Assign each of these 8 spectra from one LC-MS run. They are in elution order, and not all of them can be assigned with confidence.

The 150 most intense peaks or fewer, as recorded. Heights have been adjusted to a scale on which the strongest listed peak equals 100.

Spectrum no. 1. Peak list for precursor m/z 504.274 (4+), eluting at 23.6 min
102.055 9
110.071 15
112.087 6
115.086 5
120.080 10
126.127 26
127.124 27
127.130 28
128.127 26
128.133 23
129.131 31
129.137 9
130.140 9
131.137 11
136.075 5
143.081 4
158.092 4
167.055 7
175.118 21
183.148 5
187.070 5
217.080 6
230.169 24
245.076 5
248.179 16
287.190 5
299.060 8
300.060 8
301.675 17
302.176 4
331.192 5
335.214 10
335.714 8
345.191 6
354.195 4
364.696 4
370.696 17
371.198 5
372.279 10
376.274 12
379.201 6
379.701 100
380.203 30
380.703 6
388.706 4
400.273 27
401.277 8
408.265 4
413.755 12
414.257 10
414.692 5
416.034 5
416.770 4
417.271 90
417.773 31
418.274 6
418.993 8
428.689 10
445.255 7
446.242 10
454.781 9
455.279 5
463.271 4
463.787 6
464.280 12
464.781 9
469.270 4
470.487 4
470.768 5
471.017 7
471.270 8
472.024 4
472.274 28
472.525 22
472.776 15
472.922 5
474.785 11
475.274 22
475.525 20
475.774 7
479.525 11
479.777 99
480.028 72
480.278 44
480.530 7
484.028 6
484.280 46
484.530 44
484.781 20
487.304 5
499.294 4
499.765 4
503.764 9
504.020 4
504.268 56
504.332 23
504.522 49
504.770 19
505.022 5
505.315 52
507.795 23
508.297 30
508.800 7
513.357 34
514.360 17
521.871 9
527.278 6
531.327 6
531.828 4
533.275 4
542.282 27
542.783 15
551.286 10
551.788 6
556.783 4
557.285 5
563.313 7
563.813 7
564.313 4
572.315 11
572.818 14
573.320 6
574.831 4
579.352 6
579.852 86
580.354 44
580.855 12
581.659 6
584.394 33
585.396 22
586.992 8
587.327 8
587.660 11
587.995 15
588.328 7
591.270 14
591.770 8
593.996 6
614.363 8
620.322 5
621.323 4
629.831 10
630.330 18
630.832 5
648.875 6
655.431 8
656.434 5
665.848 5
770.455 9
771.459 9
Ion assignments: 175.12 y1; 417.27 y5(2+); 474.79 y6(2+); 531.33 y7(2+); 579.85 y8(2+); 446.24 b2; 301.68 b3(2+); 345.19 b4(2+); 428.69 b5(2+); 591.27 b8(2+); 158.09 y1-NH3; 514.36 y2-H2O; 408.27 y5-H2O(2+); 614.36 y9-H3PO4(2+); 379.70 b5-H3PO4(2+); 542.28 b8-H3PO4(2+); 479.78 prec-H3PO4(4+); 499.77 prec-H2O(4+); 504.27 prec(4+); 112.09 imm R-NH3; 230.17 cleaved tag; 126.13 reporter; 127.12 reporter; 127.13 reporter; 128.13 reporter; 128.13 reporter; 129.13 reporter; 129.14 reporter; 130.14 reporter; 131.14 reporter; 302.18 b3(2+) 13C; 380.20 b5-H3PO4(2+) 13C; 380.70 b5-H3PO4(2+) 13C2; 417.77 y5(2+) 13C; 418.27 y5(2+) 13C2; 480.03 prec-H3PO4(4+) 13C; 480.28 prec-H3PO4(4+) 13C2; 480.53 prec-H3PO4(4+) 13C3; 504.52 prec(4+) 13C; 504.77 prec(4+) 13C2; 505.02 prec(4+) 13C3; 531.83 y7(2+) 13C; 542.78 b8-H3PO4(2+) 13C; 580.35 y8(2+) 13C; 580.86 y8(2+) 13C2; 591.77 b8(2+) 13C
Ranking:
  [+229.1629]-TDRSS[+79.9663]PIDLSTK[+229.1629]R, probability 98%

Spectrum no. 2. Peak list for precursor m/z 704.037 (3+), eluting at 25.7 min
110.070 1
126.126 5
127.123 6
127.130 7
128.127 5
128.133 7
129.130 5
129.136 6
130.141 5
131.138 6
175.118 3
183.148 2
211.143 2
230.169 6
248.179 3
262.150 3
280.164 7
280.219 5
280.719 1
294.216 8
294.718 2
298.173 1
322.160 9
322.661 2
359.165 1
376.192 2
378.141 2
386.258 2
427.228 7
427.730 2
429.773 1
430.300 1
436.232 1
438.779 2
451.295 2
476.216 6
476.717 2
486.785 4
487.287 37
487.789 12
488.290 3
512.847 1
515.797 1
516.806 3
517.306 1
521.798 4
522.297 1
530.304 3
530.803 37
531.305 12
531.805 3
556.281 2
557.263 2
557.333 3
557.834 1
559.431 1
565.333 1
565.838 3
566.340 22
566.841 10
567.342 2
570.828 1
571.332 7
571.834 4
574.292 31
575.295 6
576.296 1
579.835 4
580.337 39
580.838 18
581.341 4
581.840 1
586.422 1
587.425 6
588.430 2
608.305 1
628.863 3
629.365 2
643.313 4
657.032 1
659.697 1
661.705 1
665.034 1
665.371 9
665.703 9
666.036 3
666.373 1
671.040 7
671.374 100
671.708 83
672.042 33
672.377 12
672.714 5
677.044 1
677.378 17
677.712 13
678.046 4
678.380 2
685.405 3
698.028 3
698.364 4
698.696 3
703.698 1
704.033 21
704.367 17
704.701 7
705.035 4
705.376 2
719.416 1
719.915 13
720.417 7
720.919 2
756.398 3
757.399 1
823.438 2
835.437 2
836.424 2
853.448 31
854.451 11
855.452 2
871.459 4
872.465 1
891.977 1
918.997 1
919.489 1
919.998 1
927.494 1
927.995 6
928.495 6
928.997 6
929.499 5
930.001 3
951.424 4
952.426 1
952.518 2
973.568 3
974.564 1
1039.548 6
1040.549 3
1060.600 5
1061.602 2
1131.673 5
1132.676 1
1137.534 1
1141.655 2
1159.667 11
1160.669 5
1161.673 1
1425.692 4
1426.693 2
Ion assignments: 175.12 y1; 262.15 y2; 376.19 y3; 574.29 y5; 951.42 y8; 476.22 y8(2+); 1137.53 y10; 587.43 b1; 294.22 b1(2+); 386.26 b3(2+); 429.77 b4(2+); 973.57 b5; 487.29 b5(2+); 1060.60 b6; 530.80 b6(2+); 1159.67 b7; 580.34 b7(2+); 628.86 b8(2+); 685.41 b9(2+); 359.17 y3-NH3; 556.28 y5-H2O; 557.26 y5-NH3; 643.31 y6-H3PO4; 322.16 y6-H3PO4(2+); 756.40 y7-H3PO4; 853.45 y8-H3PO4; 427.23 y8-H3PO4(2+); 952.52 y9-H3PO4; 1039.55 y10-H3PO4; 1425.69 y14-H3PO4; 521.80 b6-H2O(2+); 1141.66 b7-H2O; 571.33 b7-H2O(2+); 719.92 b10-H3PO4(2+); 559.43 a1; 1131.67 a7; 671.37 prec-H3PO4(3+); 698.03 prec-H2O(3+); 704.03 prec(3+); 183.15 internal PL-CO; 211.14 internal PL; 378.14 internal PLS[+79.9663]; 230.17 cleaved tag; 126.13 reporter; 127.12 reporter; 127.13 reporter; 128.13 reporter; 128.13 reporter; 129.13 reporter; 129.14 reporter; 130.14 reporter; 131.14 reporter; 294.72 b1(2+) 13C; 322.66 y6-H3PO4(2+) 13C; 427.73 y8-H3PO4(2+) 13C; 476.72 y8(2+) 13C; 487.79 b5(2+) 13C; 488.29 b5(2+) 13C2; 522.30 b6-H2O(2+) 13C; 531.31 b6(2+) 13C; 531.81 b6(2+) 13C2; 571.83 b7-H2O(2+) 13C; 575.30 y5 13C; 576.30 y5 13C2; 580.84 b7(2+) 13C; 581.34 b7(2+) 13C2; 581.84 b7(2+) 13C3; 588.43 b1 13C; 629.37 b8(2+) 13C; 671.71 prec-H3PO4(3+) 13C; 672.04 prec-H3PO4(3+) 13C2; 672.38 prec-H3PO4(3+) 13C3; 698.36 prec-H2O(3+) 13C; 698.70 prec-H2O(3+) 13C2; 704.37 prec(3+) 13C; 704.70 prec(3+) 13C2; 705.04 prec(3+) 13C3; 720.42 b10-H3PO4(2+) 13C; 720.92 b10-H3PO4(2+) 13C2; 757.40 y7-H3PO4 13C; 854.45 y8-H3PO4 13C; 855.45 y8-H3PO4 13C2; 952.43 y8 13C; 974.56 b5 13C; 1040.55 y10-H3PO4 13C; 1061.60 b6 13C; 1132.68 a7 13C; 1160.67 b7 13C; 1161.67 b7 13C2; 1426.69 y14-H3PO4 13C
Ranking:
  [+229.1629]-K[+229.1629]PSSDSVPLS[+79.9663]PTNSR, probability 99%

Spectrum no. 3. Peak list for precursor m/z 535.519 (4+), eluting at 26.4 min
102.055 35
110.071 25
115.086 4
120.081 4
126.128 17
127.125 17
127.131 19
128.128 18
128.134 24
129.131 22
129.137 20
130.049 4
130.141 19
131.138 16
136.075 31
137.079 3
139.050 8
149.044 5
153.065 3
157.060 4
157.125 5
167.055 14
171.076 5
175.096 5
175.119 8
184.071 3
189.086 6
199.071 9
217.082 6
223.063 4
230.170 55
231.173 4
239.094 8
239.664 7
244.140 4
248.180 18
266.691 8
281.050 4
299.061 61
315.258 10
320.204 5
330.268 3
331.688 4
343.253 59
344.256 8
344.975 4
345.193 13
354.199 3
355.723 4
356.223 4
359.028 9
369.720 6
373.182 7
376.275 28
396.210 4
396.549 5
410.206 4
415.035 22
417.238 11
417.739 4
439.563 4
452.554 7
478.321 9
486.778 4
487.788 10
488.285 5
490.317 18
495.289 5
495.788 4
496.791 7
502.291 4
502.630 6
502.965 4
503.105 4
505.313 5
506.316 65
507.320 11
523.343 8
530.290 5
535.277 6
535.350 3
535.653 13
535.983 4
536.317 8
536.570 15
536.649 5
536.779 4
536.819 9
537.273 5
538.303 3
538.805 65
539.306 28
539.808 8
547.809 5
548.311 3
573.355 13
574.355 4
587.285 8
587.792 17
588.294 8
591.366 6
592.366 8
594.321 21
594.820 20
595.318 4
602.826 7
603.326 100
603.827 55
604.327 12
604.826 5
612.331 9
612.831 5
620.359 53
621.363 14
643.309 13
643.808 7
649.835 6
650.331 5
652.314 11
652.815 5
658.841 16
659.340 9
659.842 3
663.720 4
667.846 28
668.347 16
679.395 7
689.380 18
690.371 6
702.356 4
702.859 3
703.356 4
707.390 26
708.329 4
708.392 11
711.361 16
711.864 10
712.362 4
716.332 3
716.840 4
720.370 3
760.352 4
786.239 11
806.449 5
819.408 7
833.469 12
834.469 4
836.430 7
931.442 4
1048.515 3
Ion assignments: 376.28 y1; 490.32 y2; 931.44 y5; 587.79 y7(2+); 652.31 y8(2+); 716.84 y9(2+); 760.35 y10(2+); 343.25 b1; 506.32 b2; 620.36 b3; 707.39 b4; 836.43 b5; 573.36 y3-H3PO4; 833.47 y5-H3PO4; 417.24 y5-H3PO4(2+); 495.29 y6-H3PO4(2+); 538.81 y7-H3PO4(2+); 643.31 y8-H2O(2+); 667.85 y9-H3PO4(2+); 711.36 y10-H3PO4(2+); 689.38 b4-H2O; 690.37 b4-NH3; 819.41 b5-NH3; 315.26 a1; 478.32 a2; 592.37 a3; 679.40 a4; 189.09 internal SE-CO; 199.07 internal SE-H2O; 217.08 internal SE; 244.14 internal SR; 373.18 internal ESR; 102.06 imm E; 136.08 imm Y; 230.17 cleaved tag; 126.13 reporter; 127.13 reporter; 127.13 reporter; 128.13 reporter; 128.13 reporter; 129.13 reporter; 129.14 reporter; 130.14 reporter; 131.14 reporter; 137.08 imm Y 13C; 231.17 cleaved tag 13C; 344.26 b1 13C; 417.74 y5-H3PO4(2+) 13C; 495.79 y6-H3PO4(2+) 13C; 507.32 b2 13C; 539.31 y7-H3PO4(2+) 13C; 539.81 y7-H3PO4(2+) 13C2; 574.36 y3-H3PO4 13C; 588.29 y7(2+) 13C; 621.36 b3 13C; 643.81 y8-H2O(2+) 13C; 652.82 y8(2+) 13C; 668.35 y9-H3PO4(2+) 13C; 708.39 b4 13C; 711.86 y10-H3PO4(2+) 13C; 712.36 y10-H3PO4(2+) 13C2; 834.47 y5-H3PO4 13C
Ranking:
  [+229.1629]-LYNSEESRPYT[+79.9663]NK[+229.1629], probability 98%

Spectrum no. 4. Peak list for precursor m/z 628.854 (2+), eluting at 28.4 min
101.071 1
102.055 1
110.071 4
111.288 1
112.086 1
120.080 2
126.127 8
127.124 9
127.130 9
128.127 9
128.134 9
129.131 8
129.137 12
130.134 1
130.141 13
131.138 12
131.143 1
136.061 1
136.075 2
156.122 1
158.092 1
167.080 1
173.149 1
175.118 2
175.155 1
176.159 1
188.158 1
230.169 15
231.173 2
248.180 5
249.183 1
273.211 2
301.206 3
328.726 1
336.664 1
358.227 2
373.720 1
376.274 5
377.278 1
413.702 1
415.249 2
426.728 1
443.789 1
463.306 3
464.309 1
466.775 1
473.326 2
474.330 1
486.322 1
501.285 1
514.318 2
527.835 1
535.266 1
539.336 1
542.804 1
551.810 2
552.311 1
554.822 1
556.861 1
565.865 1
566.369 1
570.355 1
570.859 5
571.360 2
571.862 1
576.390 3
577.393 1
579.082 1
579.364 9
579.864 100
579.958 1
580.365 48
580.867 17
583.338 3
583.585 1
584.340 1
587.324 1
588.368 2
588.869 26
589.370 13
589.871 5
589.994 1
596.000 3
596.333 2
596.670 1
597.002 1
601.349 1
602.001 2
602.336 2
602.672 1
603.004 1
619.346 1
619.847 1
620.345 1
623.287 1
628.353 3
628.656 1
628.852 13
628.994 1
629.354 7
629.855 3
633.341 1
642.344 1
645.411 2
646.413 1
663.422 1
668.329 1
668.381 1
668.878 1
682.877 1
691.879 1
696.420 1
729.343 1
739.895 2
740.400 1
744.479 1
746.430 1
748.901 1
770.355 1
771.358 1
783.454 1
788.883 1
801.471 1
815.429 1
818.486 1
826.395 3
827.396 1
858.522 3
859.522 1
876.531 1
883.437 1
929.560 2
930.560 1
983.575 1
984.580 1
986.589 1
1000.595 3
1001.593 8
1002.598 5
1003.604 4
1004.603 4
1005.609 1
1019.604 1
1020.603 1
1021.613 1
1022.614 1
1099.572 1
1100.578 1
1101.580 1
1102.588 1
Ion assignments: 376.27 y1; 463.31 y2; 576.39 y3; 301.21 b1; 358.23 b2; 415.25 b3; 514.32 b4; 645.41 y4-H3PO4; 744.48 y5-H3PO4; 858.52 y7-H3PO4; 583.34 b5-H3PO4; 696.42 b6-H3PO4; 783.45 b7-H3PO4; 273.21 a1; 486.32 a4; 579.86 prec-H3PO4(2+); 619.85 prec-H2O(2+); 628.85 prec(2+); 230.17 cleaved tag; 126.13 reporter; 127.12 reporter; 127.13 reporter; 128.13 reporter; 128.13 reporter; 129.13 reporter; 129.14 reporter; 130.13 reporter; 130.14 reporter; 131.14 reporter; 131.14 reporter; 231.17 cleaved tag 13C; 377.28 y1 13C; 464.31 y2 13C; 577.39 y3 13C; 580.37 prec-H3PO4(2+) 13C; 580.87 prec-H3PO4(2+) 13C2; 584.34 b5-H3PO4 13C; 620.35 prec-H2O(2+) 13C; 629.35 prec(2+) 13C; 629.86 prec(2+) 13C2; 646.41 y4-H3PO4 13C; 859.52 y7-H3PO4 13C
Ranking:
  [+229.1629]-AGGVS[+79.9663]LSK[+229.1629], probability 99%

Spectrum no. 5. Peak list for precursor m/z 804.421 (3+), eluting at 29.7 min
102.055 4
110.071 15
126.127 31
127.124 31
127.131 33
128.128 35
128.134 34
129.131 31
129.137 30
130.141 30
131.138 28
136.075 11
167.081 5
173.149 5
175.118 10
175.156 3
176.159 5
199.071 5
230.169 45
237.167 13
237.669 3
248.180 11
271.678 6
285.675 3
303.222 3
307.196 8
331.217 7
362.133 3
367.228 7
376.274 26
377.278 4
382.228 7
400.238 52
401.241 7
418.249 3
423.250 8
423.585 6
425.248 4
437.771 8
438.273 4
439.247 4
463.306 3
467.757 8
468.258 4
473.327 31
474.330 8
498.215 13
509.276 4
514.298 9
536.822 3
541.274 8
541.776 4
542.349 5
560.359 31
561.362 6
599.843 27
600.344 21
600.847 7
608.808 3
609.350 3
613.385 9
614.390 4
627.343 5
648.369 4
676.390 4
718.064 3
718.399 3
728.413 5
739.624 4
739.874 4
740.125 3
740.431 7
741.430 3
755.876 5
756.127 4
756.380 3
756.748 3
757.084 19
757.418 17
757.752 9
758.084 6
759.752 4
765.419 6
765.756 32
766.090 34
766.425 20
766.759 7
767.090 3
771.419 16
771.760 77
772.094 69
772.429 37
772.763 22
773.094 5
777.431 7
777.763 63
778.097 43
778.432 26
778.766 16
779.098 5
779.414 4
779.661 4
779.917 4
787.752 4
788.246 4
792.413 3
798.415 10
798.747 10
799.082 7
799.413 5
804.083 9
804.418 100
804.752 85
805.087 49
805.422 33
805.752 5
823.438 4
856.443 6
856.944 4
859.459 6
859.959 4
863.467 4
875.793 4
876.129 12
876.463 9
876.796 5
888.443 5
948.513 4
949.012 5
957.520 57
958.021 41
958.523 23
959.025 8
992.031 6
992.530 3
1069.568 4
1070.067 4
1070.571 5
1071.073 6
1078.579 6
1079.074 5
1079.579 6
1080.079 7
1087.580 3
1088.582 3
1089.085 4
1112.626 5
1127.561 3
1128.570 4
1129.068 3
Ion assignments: 376.27 y1; 463.31 y2; 560.36 y3; 1112.63 y9; 765.42 y12(2+); 859.46 y14(2+); 957.52 y16(2+); 331.22 b1; 498.22 b2; 542.35 y3-H2O; 271.68 y3-H2O(2+); 948.51 y16-H2O(2+); 992.03 y17-H3PO4(2+); 400.24 b2-H3PO4; 303.22 a1; 771.76 prec-H3PO4(3+); 798.42 prec-H2O(3+); 804.42 prec(3+); 230.17 cleaved tag; 126.13 reporter; 127.12 reporter; 127.13 reporter; 128.13 reporter; 128.13 reporter; 129.13 reporter; 129.14 reporter; 130.14 reporter; 131.14 reporter; 377.28 y1 13C; 401.24 b2-H3PO4 13C; 561.36 y3 13C; 772.09 prec-H3PO4(3+) 13C; 772.43 prec-H3PO4(3+) 13C2; 772.76 prec-H3PO4(3+) 13C3; 798.75 prec-H2O(3+) 13C; 799.08 prec-H2O(3+) 13C2; 799.41 prec-H2O(3+) 13C3; 804.75 prec(3+) 13C; 805.09 prec(3+) 13C2; 805.42 prec(3+) 13C3; 859.96 y14(2+) 13C; 949.01 y16-H2O(2+) 13C; 958.02 y16(2+) 13C; 958.52 y16(2+) 13C2; 959.03 y16(2+) 13C3; 992.53 y17-H3PO4(2+) 13C
Ranking:
  [+229.1629]-TS[+79.9663]PVSTFNRPAGNNVPSK[+229.1629], probability 99%

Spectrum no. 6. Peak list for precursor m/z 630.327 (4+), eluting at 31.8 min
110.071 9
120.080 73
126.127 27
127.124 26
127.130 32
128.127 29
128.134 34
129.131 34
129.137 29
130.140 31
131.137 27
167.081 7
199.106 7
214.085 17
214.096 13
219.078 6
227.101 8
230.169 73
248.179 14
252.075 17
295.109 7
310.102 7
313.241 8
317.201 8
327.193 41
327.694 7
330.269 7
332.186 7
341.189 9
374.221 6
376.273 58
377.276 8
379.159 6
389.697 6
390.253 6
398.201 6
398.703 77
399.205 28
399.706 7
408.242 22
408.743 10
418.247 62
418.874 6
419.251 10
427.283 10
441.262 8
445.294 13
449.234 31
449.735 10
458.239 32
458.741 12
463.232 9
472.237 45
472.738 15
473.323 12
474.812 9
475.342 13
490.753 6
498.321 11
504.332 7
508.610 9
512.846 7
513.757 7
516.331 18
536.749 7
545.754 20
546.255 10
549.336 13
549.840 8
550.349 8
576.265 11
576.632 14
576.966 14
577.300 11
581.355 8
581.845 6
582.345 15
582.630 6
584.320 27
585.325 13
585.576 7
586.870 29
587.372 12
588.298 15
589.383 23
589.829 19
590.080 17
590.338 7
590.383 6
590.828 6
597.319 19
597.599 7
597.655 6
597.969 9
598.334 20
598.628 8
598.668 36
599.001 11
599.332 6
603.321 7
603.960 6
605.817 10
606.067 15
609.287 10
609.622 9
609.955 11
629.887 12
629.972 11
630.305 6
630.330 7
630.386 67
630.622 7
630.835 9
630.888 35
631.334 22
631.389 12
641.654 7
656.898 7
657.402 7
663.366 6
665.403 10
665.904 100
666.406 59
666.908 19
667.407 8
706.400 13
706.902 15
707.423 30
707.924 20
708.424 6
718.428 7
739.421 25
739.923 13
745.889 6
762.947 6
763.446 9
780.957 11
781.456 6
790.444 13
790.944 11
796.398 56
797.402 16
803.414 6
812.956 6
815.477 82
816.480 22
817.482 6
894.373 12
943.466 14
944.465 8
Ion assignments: 376.27 y1; 475.34 y2; 589.38 y3; 718.43 y4; 815.48 y5; 408.24 y5(2+); 586.87 y6(2+); 665.90 y8(2+); 739.42 y9(2+); 812.96 y10(2+); 317.20 b1; 418.25 b2; 894.37 b6; 656.90 y8-H2O(2+); 707.42 y9-CH4SO(2+); 780.96 y10-CH4SO(2+); 584.32 b4-H3PO4; 796.40 b6-H3PO4; 943.47 b7-H3PO4; 803.41 b11-H3PO4(2+); 390.25 a2; 498.32 internal ASK[+229.1629]-H2O; 516.33 internal ASK[+229.1629]; 663.37 internal M[+15.9949]ASK[+229.1629]; 120.08 imm F; 230.17 cleaved tag; 126.13 reporter; 127.12 reporter; 127.13 reporter; 128.13 reporter; 128.13 reporter; 129.13 reporter; 129.14 reporter; 130.14 reporter; 131.14 reporter; 377.28 y1 13C; 408.74 y5(2+) 13C; 419.25 b2 13C; 585.33 b4-H3PO4 13C; 587.37 y6(2+) 13C; 657.40 y8-H2O(2+) 13C; 666.41 y8(2+) 13C; 666.91 y8(2+) 13C2; 667.41 y8(2+) 13C3; 707.92 y9-CH4SO(2+) 13C; 708.42 y9-CH4SO(2+) 13C2; 739.92 y9(2+) 13C; 781.46 y10-CH4SO(2+) 13C; 797.40 b6-H3PO4 13C; 816.48 y5 13C; 817.48 y5 13C2; 944.47 b7-H3PO4 13C
Ranking:
  [+229.1629]-STPS[+79.9663]PDFM[+15.9949]ASK[+229.1629]PENVK[+229.1629], probability 98%

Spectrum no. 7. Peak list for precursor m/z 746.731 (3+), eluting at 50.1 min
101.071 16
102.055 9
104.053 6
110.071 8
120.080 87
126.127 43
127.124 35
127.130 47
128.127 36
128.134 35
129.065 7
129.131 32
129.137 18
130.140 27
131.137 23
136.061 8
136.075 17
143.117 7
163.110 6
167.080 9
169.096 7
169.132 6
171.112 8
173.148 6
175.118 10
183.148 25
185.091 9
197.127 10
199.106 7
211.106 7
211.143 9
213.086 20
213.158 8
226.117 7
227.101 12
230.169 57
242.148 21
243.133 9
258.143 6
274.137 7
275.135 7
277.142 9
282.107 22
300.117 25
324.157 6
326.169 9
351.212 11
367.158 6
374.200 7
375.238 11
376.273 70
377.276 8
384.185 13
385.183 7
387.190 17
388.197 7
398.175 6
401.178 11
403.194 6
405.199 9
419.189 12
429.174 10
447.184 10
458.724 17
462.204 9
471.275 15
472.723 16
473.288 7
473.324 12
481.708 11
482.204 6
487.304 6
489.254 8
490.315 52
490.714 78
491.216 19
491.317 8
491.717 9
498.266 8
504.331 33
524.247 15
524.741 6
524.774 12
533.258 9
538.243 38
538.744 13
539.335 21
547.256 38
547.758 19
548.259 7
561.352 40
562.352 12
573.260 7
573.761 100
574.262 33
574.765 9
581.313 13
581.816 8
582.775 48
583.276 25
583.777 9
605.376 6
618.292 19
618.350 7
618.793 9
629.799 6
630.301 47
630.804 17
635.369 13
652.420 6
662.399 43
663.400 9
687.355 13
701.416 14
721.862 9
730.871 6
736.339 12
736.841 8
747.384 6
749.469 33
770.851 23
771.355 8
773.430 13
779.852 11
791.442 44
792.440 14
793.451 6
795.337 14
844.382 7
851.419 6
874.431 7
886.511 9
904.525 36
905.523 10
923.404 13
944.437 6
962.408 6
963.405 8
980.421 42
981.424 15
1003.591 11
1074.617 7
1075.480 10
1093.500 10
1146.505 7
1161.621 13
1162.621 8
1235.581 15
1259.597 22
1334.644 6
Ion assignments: 376.27 y1; 490.32 y2; 561.35 y3; 662.40 y4; 791.44 y5; 904.53 y6; 1003.59 y7; 795.34 b5; 923.40 b6; 980.42 b7; 1093.50 b8; 1235.58 b10; 1334.64 b11; 473.29 y2-NH3; 773.43 y5-H2O; 886.51 y6-H2O; 471.28 b3-H3PO4; 962.41 b7-H2O; 242.15 internal GLA; 101.07 imm Q; 102.06 imm E; 230.17 cleaved tag; 126.13 reporter; 127.12 reporter; 127.13 reporter; 128.13 reporter; 128.13 reporter; 129.13 reporter; 129.14 reporter; 130.14 reporter; 131.14 reporter; 377.28 y1 13C; 491.32 y2 13C; 562.35 y3 13C; 663.40 y4 13C; 792.44 y5 13C; 793.45 y5 13C2; 905.52 y6 13C; 981.42 b7 13C
Ranking:
  [+229.1629]-ATS[+79.9663]PEQGLAAVLETANK[+229.1629], probability 90%
  [+229.1629]-AT[+79.9663]SPEQGLAAVLETANK[+229.1629], probability 10%
These differ only in where the modification sits.

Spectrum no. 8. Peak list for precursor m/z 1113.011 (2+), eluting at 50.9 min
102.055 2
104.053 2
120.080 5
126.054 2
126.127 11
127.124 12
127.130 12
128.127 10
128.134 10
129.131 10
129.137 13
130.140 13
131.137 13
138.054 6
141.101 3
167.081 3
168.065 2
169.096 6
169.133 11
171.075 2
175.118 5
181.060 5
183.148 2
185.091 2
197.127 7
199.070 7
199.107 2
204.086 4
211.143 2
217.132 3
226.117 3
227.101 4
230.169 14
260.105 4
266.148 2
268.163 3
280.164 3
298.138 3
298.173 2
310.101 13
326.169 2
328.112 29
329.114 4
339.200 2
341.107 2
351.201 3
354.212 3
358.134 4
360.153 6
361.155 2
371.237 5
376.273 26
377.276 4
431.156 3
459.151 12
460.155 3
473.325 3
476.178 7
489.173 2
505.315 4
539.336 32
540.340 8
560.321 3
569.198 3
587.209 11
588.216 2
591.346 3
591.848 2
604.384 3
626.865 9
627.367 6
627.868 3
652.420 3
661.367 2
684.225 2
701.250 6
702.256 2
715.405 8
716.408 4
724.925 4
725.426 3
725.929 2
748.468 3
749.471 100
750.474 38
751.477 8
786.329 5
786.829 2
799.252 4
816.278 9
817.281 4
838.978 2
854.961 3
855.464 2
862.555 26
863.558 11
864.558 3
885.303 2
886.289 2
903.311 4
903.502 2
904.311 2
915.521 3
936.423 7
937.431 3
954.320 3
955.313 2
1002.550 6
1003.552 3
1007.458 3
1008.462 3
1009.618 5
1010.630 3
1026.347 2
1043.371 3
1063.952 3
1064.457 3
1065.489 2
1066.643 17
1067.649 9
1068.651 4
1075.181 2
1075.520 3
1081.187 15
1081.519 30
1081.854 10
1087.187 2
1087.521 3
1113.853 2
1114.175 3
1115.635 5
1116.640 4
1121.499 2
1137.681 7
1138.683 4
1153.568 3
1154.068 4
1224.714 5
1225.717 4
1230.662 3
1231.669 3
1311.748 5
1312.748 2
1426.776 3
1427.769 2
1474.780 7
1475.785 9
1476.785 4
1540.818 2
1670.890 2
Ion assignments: 376.27 y1; 539.34 y2; 652.42 y3; 749.47 y4; 862.56 y5; 1009.62 y6; 1066.64 y7; 1137.68 y8; 1224.71 y9; 1311.75 y10; 1426.78 y11; 1540.82 y12; 199.07 b2-H3PO4; 328.11 b3-H3PO4; 459.15 b4-H3PO4; 587.21 b5-H3PO4; 701.25 b6-H3PO4; 816.28 b7-H3PO4; 903.31 b8-H3PO4; 102.06 a1; 183.15 internal LP-CO; 211.14 internal LP; 260.11 internal MQ; 358.13 internal QND; 489.17 internal MQND; 104.05 imm M; 120.08 imm F; 230.17 cleaved tag; 126.13 reporter; 127.12 reporter; 127.13 reporter; 128.13 reporter; 128.13 reporter; 129.13 reporter; 129.14 reporter; 130.14 reporter; 131.14 reporter; 329.11 b3-H3PO4 13C; 377.28 y1 13C; 460.16 b4-H3PO4 13C; 540.34 y2 13C; 588.22 b5-H3PO4 13C; 702.26 b6-H3PO4 13C; 750.47 y4 13C; 751.48 y4 13C2; 817.28 b7-H3PO4 13C; 863.56 y5 13C; 864.56 y5 13C2; 904.31 b8-H3PO4 13C; 1010.63 y6 13C; 1067.65 y7 13C; 1068.65 y7 13C2; 1138.68 y8 13C; 1225.72 y9 13C; 1312.75 y10 13C; 1427.77 y11 13C
Ranking:
  [+42.0106]-SS[+79.9663]EMQNDSSAGFLPIYK[+229.1629], probability 65%
  [+42.0106]-S[+79.9663]SEMQNDSSAGFLPIYK[+229.1629], probability 35%
These differ only in where the modification sits.

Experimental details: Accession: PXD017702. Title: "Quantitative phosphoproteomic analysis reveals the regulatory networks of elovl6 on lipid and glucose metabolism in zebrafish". This one is from Danio rerio. Sample details: material: liver; extract: IMAC phosphopeptide enrichment; tmt mix: wild type and elovl6 knockout livers. For digestion, trypsin was used. Fragmentation: HCD; instrument: Q Exactive Plus.